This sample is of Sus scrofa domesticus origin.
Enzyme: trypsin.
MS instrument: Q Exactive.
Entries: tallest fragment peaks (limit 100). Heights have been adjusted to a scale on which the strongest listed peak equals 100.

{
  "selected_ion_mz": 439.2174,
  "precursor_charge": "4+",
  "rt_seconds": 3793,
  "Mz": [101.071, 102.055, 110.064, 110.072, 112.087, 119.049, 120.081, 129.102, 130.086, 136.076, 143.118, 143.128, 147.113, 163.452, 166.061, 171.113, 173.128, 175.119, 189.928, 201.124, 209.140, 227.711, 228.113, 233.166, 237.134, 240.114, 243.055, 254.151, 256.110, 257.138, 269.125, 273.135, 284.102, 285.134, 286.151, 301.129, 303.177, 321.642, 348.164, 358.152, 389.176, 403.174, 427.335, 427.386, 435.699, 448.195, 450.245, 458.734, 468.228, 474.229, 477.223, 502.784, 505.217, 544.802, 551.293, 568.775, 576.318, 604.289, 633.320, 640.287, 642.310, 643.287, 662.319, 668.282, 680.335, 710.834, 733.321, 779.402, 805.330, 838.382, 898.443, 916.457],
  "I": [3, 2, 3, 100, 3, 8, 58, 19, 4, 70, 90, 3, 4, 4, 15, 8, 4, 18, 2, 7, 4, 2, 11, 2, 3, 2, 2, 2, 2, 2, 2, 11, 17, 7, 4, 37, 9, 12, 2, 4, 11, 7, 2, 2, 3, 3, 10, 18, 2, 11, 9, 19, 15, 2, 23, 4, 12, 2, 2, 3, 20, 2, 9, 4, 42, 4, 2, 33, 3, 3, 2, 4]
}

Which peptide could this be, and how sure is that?
GLYHFGYHVETFQR
Reliability: very high, 99%

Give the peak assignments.
mz,ion
101.071,immonium Q
102.055,immonium E
110.072,immonium H
112.087,immonium R-NH3
120.081,immonium F
136.076,immonium Y
143.118,a(2)
171.113,b(2)
175.119,y(1)
209.140,internal-HV-CO
237.134,internal-HV
257.138,internal-HF-CO
273.135,internal-YH-CO
285.134,internal-HF
286.151,y(2)-NH3
301.129,internal-YH
303.177,y(2)
358.152,internal-GYH
448.195,internal-YHF
450.245,y(3)
458.734,y(7)^2
474.229,y(11)^3
505.217,internal-YHFG
551.293,y(4)
568.775,y(9)^2
642.310,y(10)^2
662.319,y(5)-H2O
680.335,y(5)
710.834,y(11)^2
779.402,y(6)
838.382,b(7)
898.443,y(7)-H2O
916.457,y(7)

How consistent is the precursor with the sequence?
Expected m/z 439.2166; deviation +1.9 ppm.

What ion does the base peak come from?
You are looking at immonium H at m/z 110.072, which corresponds to the immonium ion of histidine.

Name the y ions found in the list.
y1, y2, y3, y4, y5, y6, y7, y9, y10 and y11.

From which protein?
C1q domain-containing protein (A0A8D1NQZ1), residues 148 to 161; number of other genes with the same peptide: 11.